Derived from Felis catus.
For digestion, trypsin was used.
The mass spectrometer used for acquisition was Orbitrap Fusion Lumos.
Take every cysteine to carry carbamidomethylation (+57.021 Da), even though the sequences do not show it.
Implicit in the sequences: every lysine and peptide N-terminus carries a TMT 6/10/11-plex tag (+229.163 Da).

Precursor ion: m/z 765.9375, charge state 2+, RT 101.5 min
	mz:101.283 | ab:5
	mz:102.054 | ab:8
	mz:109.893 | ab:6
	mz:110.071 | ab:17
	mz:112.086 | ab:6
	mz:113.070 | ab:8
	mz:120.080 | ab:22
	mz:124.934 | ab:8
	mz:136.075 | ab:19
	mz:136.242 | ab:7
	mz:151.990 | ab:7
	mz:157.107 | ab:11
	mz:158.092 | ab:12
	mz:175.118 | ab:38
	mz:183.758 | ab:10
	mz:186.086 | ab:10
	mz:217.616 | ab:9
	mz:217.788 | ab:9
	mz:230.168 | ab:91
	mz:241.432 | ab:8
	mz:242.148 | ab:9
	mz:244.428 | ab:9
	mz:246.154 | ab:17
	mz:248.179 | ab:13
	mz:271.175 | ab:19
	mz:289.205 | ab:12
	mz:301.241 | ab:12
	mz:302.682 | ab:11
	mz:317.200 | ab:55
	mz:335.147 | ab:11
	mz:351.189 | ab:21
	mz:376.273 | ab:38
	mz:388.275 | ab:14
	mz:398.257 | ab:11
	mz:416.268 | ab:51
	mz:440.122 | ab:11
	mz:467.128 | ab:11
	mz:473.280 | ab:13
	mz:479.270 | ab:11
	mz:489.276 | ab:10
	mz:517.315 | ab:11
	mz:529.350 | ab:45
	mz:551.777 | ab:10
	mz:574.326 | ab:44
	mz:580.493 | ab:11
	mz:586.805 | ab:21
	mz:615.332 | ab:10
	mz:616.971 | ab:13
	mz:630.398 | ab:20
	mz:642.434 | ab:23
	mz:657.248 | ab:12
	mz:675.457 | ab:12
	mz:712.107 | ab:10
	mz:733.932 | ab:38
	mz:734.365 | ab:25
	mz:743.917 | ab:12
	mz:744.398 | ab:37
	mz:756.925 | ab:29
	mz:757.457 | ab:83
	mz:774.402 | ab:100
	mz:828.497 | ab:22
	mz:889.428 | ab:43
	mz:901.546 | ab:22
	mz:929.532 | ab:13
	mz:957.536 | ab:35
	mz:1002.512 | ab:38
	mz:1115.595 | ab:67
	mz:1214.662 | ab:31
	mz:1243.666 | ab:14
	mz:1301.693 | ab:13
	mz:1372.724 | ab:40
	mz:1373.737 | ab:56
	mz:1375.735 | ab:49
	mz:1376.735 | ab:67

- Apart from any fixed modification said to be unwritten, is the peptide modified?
  No, none to report.

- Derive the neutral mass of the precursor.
  Neutral mass = 2 × (m/z − 1.00728) = 1529.860 Da.

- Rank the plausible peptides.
  SVLLDAETGQLR - secure

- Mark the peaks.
  - y7, 774.402
- tag ion, 230.168
- b5, 757.457
- b9, 1115.595
- b1, 317.200
- b2, 416.268
- b3, 529.350
- y5, 574.326
- y8, 889.428
- y1, 175.118
- y9, 1002.512
- b7, 957.536
- y11, 1214.662
- parent-H2O²⁺, 756.925
- b4, 642.434
- b6, 828.497
- y2-NH3, 271.175
- a2, 388.275
- b10, 1243.666
- y4, 473.280
- a1, 289.205
- y1-NH3, 158.092
- b2-H2O, 398.257
- y1-H2O, 157.107
- GQ internal, 186.086
- QL internal, 242.148
- immonium E, 102.054
- immonium R-NH3, 112.086

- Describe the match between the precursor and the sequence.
  The calculated m/z equals 765.9381; accordingly, the error equals -0.8 ppm.

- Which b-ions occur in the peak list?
  b1, b2, b3, b4, b5, b6, b7, b9 and b10.

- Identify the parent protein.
  Phospholipase B-like (PLBD2, A0ABI7XRM0), residues 63 to 74.

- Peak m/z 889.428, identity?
  m/z 889.428 is due to y8, that is, the last 8 residues (DAETGQLR), charge 1+.